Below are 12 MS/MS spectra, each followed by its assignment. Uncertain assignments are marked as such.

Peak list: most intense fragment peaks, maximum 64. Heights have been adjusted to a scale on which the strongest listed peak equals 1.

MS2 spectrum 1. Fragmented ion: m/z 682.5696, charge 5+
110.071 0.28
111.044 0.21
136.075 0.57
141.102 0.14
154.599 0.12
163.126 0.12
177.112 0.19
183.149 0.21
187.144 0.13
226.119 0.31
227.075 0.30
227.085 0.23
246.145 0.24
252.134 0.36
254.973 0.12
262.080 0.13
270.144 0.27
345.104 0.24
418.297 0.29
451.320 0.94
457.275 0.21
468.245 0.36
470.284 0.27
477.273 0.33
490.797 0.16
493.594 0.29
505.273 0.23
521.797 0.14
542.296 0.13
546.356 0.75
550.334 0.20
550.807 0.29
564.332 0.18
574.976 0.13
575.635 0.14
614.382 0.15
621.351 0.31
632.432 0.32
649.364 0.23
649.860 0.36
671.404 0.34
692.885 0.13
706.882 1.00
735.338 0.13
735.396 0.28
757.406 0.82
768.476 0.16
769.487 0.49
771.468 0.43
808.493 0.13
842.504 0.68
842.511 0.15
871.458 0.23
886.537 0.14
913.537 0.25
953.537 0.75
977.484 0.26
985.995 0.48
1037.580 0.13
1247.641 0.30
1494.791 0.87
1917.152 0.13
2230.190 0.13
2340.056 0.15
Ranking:
1) [TMTpro]-LAGPQAAEGM[Oxidation]VASLAGLPLEQMPGGAGYK[TMTpro] | uncertain
2) [TMTpro]-LAGPQAAEGMVASLAGLPLEQM[Oxidation]PGGAGYK[TMTpro] | outside chance
Measured neutral mass: 3407.812 Da
Peak labels under the best match: 136.075 (imm(Y)); 226.119 (internal-AGP); 418.297 (b1); 451.320 (y1); 468.245 (internal-PLEQ); 477.273 (y7^2); 546.356 (b3); 614.382 (y2); 671.404 (y3); 771.468 (b5); 842.504 (b6); 913.537 (b7); 953.537 (y7)

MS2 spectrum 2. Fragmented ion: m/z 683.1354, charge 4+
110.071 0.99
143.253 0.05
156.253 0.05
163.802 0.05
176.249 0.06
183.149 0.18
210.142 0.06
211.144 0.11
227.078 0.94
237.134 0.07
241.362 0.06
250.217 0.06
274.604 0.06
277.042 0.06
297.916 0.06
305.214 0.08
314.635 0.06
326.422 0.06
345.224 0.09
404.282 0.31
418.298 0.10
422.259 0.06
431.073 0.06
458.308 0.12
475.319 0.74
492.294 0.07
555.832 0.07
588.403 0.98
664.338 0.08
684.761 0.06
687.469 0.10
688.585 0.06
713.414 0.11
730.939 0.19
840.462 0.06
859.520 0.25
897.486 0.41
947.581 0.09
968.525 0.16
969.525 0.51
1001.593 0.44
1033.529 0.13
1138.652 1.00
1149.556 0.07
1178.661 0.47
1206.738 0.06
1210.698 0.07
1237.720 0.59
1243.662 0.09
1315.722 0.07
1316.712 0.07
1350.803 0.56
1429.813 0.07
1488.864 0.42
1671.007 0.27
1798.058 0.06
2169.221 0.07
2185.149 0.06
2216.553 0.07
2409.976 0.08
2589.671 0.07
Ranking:
1) [TMTpro]-VALVGDAAHVIHPLAGQGM[Oxidation]NLGLR | probable
Share of listed intensity explained: 62%; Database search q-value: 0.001; Measured neutral mass: 2728.512 Da
Peak labels: 110.071 (imm(H)); 183.149 (internal-PL-CO); 211.144 (internal-PL); 237.134 (internal-HV); 305.214 (intact tag); 345.224 (y3); 404.282 (b1); 458.308 (y4); 475.319 (b2); 588.403 (b3); 687.469 (b4); 840.462 (y8-CH4SO); 859.520 (b6); 897.486 (y9-CH4SO); 968.525 (y10-CH4SO); 1001.593 (b8); 1138.652 (b9); 1178.661 (y12-CH4SO); 1237.720 (b10); 1315.722 (y13-CH4SO); 1350.803 (b11)

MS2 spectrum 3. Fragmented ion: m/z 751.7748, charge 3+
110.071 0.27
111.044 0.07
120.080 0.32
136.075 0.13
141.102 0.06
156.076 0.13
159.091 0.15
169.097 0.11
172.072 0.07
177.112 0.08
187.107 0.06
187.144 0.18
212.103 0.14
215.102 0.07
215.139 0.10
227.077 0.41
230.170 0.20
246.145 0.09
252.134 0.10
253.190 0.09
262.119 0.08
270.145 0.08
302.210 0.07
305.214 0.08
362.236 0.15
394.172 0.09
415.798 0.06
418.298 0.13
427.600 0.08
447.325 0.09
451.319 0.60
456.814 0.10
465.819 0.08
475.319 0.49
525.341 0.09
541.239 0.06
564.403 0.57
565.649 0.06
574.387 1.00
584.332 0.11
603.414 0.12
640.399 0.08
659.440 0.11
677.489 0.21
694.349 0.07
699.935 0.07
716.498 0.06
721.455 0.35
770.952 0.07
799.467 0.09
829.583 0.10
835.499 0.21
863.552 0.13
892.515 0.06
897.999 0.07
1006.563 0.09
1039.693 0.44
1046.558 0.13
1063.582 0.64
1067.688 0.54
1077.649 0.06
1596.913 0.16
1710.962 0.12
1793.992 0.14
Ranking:
1) [TMTpro]-GIVFNGNGLDVDALIK[TMTpro] | secure
Share of listed intensity explained: 50%; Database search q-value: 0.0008; Measured neutral mass: 2252.303 Da
Peak labels: 120.080 (imm(F)); 172.072 (internal-NG); 187.107 (internal-DV-CO); 215.102 (internal-DV); 262.119 (internal-FN); 305.214 (intact tag); 362.236 (b1); 447.325 (a2); 451.319 (y1); 475.319 (b2); 564.403 (y2); 574.387 (b3); 677.489 (y3); 721.455 (b4); 835.499 (b5); 863.552 (y5); 892.515 (b6); 1006.563 (b7); 1046.558 (b8-NH3); 1063.582 (b8); 1077.649 (y7)

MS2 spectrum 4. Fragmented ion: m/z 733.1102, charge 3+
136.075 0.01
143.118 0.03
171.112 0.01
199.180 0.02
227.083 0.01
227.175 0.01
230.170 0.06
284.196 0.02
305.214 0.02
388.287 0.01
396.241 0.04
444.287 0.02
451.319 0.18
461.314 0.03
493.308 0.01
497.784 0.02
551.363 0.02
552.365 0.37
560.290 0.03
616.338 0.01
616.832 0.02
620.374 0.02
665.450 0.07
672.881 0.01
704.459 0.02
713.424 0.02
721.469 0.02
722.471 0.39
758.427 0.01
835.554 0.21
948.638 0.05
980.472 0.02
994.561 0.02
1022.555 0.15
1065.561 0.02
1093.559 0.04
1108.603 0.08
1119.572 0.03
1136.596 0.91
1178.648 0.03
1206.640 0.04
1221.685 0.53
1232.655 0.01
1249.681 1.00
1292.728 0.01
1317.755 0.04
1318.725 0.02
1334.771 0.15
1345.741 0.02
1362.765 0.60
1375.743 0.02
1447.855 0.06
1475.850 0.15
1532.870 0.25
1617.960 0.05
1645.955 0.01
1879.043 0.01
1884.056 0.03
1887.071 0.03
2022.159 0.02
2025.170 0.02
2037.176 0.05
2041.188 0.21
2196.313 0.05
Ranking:
1) [TMTpro]-RPATYENLLLGITK[TMTpro] | secure
Share of listed intensity explained: 86%; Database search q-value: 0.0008; Measured neutral mass: 2196.309 Da
Peak labels: 136.075 (imm(Y)); 143.118 (internal-LG-CO); 171.112 (internal-LG); 199.180 (internal-LL-CO); 227.175 (internal-LL); 284.196 (internal-LLG); 305.214 (intact tag); 451.319 (y1); 461.314 (b1); 552.365 (y2); 560.290 (b7-NH3^2); 616.338 (b8-H2O^2); 616.832 (b8-NH3^2); 665.450 (y3); 672.881 (b9-H2O^2); 704.459 (y4-H2O); 713.424 (b4-NH3); 722.471 (y4); 758.427 (b11-NH3^2); 835.554 (y5); 948.638 (y6); 994.561 (a6); 1022.555 (b6); 1108.603 (a7); 1119.572 (b7-NH3); 1136.596 (b7); 1221.685 (a8); 1232.655 (b8-NH3); 1249.681 (b8); 1334.771 (a9); 1345.741 (b9-NH3); 1362.765 (b9); 1447.855 (a10); 1475.850 (b10); 1532.870 (b11); 1617.960 (a12); 1645.955 (b12)

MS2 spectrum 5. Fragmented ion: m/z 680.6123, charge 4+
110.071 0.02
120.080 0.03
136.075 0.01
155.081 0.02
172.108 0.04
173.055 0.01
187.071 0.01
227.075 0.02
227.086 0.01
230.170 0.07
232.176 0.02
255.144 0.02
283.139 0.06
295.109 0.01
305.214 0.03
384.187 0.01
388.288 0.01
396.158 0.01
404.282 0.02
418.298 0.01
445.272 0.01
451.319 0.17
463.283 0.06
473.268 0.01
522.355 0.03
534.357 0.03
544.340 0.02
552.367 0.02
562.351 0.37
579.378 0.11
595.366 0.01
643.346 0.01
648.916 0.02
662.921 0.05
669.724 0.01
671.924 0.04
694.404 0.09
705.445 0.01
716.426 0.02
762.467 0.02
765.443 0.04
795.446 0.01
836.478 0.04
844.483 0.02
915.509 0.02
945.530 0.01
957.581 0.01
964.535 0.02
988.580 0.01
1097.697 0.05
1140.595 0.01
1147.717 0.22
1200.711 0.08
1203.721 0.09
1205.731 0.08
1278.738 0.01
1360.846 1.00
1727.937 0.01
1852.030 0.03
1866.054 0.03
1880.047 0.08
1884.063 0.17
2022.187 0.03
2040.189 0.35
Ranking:
1) [TMTpro]-GTVPGQTSSGAFMTLQSADGAK[TMTpro] | probable
Share of listed intensity explained: 28%; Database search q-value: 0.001; Measured neutral mass: 2718.420 Da
Peak labels: 120.080 (imm(F)); 283.139 (internal-PGQ); 305.214 (intact tag); 384.187 (internal-PGQT); 445.272 (b2-H2O); 451.319 (y1); 463.283 (b2); 522.355 (y2); 534.357 (a3); 544.340 (b3-H2O); 562.351 (b3); 579.378 (y3); 694.404 (y4); 716.426 (b5); 765.443 (y5); 844.483 (b6); 945.530 (b7)

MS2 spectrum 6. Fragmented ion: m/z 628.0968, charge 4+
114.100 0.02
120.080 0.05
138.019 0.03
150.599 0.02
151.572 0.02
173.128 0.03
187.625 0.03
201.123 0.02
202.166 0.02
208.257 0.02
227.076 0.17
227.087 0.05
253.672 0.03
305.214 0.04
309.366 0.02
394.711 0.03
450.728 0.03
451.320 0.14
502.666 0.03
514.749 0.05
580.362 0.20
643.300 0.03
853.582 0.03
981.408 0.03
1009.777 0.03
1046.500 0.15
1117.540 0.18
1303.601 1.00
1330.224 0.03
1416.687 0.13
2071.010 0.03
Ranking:
1) [TMTpro]-HMGWTEAADLIISSIEK[TMTpro] | probable
Share of listed intensity explained: 74%; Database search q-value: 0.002; Measured neutral mass: 2508.358 Da
Peak labels: 173.128 (internal-IS-CO); 201.123 (internal-IS); 305.214 (intact tag); 451.320 (y1); 514.749 (b6-H2O^2); 580.362 (y2); 643.300 (b9-H2O^2); 1046.500 (b6); 1117.540 (b7); 1303.601 (b9); 1416.687 (b10)

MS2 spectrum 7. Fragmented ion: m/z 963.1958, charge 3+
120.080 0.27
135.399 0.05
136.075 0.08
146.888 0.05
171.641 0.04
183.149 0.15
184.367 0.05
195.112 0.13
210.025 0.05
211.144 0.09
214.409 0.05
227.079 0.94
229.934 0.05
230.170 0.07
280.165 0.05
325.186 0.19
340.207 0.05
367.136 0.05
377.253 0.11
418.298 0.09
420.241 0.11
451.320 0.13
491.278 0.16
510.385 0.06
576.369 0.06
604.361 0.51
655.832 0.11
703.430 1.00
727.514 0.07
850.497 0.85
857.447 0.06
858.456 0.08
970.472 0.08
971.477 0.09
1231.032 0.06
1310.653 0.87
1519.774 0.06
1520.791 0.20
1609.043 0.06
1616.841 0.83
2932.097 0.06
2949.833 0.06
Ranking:
1) [TMTpro]-DAIVFPLNPPPIPELGNATGFTFR | probable
Share of listed intensity explained: 57%; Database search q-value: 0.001; Measured neutral mass: 2886.566 Da
Peak labels: 120.080 (imm(F)); 183.149 (internal-PL-CO); 195.112 (internal-PP); 211.144 (internal-PL); 325.186 (internal-PLN); 420.241 (b1); 491.278 (b2); 576.369 (a3); 604.361 (b3); 703.430 (b4); 850.497 (b5); 857.447 (y16^2); 970.472 (y9); 971.477 (y9 isotope); 1519.774 (y14); 1616.841 (y15)

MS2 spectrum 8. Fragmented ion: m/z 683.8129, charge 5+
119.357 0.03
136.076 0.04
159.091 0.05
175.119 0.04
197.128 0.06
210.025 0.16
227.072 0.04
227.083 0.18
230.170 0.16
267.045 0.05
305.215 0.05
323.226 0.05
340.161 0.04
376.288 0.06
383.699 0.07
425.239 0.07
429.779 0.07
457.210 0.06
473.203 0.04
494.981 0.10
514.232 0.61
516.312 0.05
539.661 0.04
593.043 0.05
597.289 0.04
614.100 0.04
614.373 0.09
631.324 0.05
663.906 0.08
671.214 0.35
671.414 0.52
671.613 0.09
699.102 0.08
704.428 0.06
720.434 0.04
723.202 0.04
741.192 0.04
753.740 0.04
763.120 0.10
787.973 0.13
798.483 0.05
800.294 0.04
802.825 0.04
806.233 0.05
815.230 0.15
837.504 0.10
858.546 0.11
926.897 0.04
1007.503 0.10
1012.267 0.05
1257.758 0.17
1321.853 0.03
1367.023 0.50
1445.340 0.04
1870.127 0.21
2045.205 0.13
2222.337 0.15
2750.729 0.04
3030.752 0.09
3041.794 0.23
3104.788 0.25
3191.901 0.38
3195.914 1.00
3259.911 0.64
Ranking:
1) [TMTpro]-DNM[Oxidation]K[TMTpro]K[TMTpro]PVVGFIAGVTAPPGK[TMTpro]R | probable
Share of listed intensity explained: 15%; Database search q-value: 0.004; Measured neutral mass: 3414.028 Da
Peak labels: 175.119 (y1); 305.215 (intact tag); 429.779 (y5^2); 614.373 (b8^3); 787.973 (y13^2); 837.504 (y14^2); 858.546 (y5); 1257.758 (y10); 1870.127 (y16); 2045.205 (b10); 2222.337 (b13-CH4SO)

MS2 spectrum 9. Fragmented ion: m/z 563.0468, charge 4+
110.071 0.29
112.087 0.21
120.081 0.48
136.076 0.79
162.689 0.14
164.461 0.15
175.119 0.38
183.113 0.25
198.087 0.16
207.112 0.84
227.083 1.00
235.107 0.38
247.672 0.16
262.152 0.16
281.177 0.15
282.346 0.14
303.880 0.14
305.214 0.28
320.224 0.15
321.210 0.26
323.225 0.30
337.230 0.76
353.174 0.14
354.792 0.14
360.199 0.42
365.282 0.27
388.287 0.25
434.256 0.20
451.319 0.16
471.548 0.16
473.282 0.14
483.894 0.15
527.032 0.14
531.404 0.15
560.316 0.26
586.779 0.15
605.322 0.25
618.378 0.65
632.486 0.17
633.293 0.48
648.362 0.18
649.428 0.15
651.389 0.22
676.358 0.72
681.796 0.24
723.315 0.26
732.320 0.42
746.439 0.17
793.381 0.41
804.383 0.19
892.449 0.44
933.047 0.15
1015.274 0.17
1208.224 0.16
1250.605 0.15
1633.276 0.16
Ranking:
1) [TMTpro]-EIAQVGAISANSDESIGQR | probable
Share of listed intensity explained: 18%; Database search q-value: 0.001; Measured neutral mass: 2248.158 Da
Peak labels: 112.087 (imm(R-NH3)); 175.119 (y1); 305.214 (intact tag); 360.199 (y3); 434.256 (b1); 473.282 (y4); 560.316 (y5); 618.378 (b3); 746.439 (b4); 804.383 (y7)

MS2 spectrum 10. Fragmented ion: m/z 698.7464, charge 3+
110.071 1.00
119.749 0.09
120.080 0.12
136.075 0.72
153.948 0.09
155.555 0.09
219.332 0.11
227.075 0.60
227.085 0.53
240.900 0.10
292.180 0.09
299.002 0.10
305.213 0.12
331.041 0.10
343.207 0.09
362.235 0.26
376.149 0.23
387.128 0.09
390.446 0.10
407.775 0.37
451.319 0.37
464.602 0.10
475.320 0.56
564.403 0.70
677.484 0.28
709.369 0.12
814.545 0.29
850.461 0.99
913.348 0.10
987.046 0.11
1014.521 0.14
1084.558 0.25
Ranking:
1) [TMTpro]-GLPYDYAPVHLLK[TMTpro] | secure
Share of listed intensity explained: 69%; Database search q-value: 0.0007; Measured neutral mass: 2093.217 Da
Peak labels: 110.071 (imm(H)); 136.075 (imm(Y)); 305.213 (intact tag); 362.235 (b1); 376.149 (internal-PYD); 407.775 (y4^2); 451.319 (y1); 475.320 (b2); 564.403 (y2); 677.484 (y3); 709.369 (b10^2); 814.545 (y4); 850.461 (b5); 1084.558 (b7)

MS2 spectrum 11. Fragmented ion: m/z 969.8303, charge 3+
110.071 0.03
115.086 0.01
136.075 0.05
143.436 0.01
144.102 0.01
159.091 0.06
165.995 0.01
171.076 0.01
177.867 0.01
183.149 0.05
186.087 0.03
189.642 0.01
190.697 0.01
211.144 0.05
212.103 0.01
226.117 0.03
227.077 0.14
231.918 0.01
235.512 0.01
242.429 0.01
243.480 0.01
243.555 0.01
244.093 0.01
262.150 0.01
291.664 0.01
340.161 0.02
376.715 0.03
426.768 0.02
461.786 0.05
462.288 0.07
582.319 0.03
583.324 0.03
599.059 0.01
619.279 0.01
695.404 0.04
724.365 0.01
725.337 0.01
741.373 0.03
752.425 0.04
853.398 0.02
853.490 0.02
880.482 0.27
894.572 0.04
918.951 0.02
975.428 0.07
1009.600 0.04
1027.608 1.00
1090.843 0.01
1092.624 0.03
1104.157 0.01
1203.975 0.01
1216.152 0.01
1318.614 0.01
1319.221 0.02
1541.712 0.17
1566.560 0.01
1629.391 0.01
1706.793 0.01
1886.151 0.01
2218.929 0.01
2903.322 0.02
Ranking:
1) [TMTpro]-YNIGQPLIYPQNNLSYTGNFMR | probable
Share of listed intensity explained: 25%; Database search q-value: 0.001; Measured neutral mass: 2906.469 Da
Peak labels: 136.075 (imm(Y)); 340.161 (internal-PQN); 582.319 (b2); 695.404 (b3); 725.337 (y6); 752.425 (b4); 880.482 (b5); 975.428 (y8); 1541.712 (y13)

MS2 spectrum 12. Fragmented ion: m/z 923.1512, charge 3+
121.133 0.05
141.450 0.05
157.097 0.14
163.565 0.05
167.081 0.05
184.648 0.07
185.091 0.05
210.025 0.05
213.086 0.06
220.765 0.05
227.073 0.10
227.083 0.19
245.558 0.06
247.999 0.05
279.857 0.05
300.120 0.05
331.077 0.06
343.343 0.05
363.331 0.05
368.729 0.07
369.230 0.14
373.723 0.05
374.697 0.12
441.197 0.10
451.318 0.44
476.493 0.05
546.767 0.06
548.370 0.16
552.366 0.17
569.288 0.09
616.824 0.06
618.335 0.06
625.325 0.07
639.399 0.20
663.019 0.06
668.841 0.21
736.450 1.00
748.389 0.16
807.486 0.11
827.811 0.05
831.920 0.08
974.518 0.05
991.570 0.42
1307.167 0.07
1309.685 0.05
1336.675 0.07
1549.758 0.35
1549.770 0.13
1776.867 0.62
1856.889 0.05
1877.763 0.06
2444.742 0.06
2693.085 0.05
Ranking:
1) [TMTpro]-RGDDWTTLSPDLDPSAPSTK[TMTpro] | probable
Share of listed intensity explained: 62%; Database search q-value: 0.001; Measured neutral mass: 2766.432 Da
Peak labels: 157.097 (internal-SP-CO); 167.081 (internal-SP-H2O); 185.091 (internal-SP); 213.086 (internal-PD); 300.120 (internal-SPD); 368.729 (y4^2); 374.697 (b4^2); 441.197 (internal-PDLD); 451.318 (y1); 552.366 (y2); 625.325 (b8^2); 639.399 (y3); 668.841 (b9^2); 736.450 (y4); 748.389 (b4); 807.486 (y5); 991.570 (y7); 1336.675 (b9); 1776.867 (b13); 1856.889 (b14-NH3)

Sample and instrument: Proteins were subjected to digestion with trypsin. Acquired on Orbitrap Exploris 480. Where isotope peaks gave a fragment's charge, it was converted to its singly charged m/z.